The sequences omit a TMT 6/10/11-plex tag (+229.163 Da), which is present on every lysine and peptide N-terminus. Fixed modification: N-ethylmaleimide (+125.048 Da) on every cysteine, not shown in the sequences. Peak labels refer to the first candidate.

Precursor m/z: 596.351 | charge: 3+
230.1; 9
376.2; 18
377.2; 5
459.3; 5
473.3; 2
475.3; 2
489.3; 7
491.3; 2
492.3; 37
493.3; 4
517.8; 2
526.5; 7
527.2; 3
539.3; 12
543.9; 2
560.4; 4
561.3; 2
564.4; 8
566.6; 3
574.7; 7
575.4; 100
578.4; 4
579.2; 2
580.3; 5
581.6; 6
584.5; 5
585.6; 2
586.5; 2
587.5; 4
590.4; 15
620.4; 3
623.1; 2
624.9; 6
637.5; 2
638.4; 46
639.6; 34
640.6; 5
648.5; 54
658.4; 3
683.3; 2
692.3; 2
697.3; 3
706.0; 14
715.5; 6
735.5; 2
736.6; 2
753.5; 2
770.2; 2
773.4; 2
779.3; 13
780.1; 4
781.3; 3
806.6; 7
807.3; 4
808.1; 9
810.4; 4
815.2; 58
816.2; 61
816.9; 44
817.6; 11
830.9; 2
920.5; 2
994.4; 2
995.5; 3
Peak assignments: {"y(1)": 376.2, "y(2)": 539.3, "y(3)": 638.4, "y(4)": 753.5, "y(5)": 810.4, "y(6)++": 584.5, "y(7)++": 648.5, "y(8)++": 706.0, "b(2)": 492.3, "b(4)++": 489.3, "b(5)++": 517.8, "b(6)++": 575.4, "b(7)++": 624.9, "precursor-H2O+++": 590.4, "b(2) M+1": 493.3}
Interpretation: FDQKGDVYK, probability 0.99
Modified residues: only the fixed ones | Chemical formula: C74[13C]12H134N15[15N]3O22 | Explained intensity: 47% | Bonds covered: 8 of 8 | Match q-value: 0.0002 | Source protein: Lipoamide acyltransferase component of branched-chain alpha-keto acid dehydrogenase complex, mitochondrial (Dbt, P53395) | Location: 432-440 | Precursor neutral mass: 1786.031 Da

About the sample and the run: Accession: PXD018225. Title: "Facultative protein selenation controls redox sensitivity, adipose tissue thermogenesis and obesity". The sample analysed here came from Mus musculus. Digestion was done with trypsin. Spectra from LTQ Orbitrap Velos, fragmentation method CID. MS2 resolution: low (0.5 m/z tolerance).